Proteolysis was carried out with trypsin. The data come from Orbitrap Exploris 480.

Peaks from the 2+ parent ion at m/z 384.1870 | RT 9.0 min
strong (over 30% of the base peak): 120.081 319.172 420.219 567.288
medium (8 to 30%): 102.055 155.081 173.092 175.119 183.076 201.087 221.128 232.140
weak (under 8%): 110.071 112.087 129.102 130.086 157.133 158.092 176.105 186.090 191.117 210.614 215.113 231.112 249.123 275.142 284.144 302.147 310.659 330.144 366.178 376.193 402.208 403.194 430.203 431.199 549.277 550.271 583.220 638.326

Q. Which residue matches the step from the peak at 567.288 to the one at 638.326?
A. Observed difference: 71.038. Matching residue: alanine (A). Residue mass: 71.037.

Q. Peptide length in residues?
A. 7 amino acid residues.

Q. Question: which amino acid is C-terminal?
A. The residue is arginine (R).

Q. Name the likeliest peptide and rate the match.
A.
- EAFTSGR: 0.99

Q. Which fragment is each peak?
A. y1 at 175.119, y2 at 232.140, y3 at 319.172, y4 at 420.219, y4++ at 210.614, y5 at 567.288, y5++ at 284.144, y6 at 638.326, b2 at 201.087, y1-NH3 at 158.092, y2-NH3 at 215.113, y3-NH3 at 302.147, y4-H2O at 402.208, y4-NH3 at 403.194, y5-H2O at 549.277, y5-H2O++ at 275.142, y6-H2O++ at 310.659, b2-H2O at 183.076, b3-H2O at 330.144, a1 at 102.055, a2 at 173.092, internal-FT-CO at 221.128, internal-FT-H2O at 231.112, internal-FT at 249.123, imm R-NH3 at 112.087, imm F at 120.081

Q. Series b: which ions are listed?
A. b2.

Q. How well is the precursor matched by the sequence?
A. The expected m/z is 384.1878, making the error -2.0 ppm.

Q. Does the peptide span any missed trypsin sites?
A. No missed cleavages.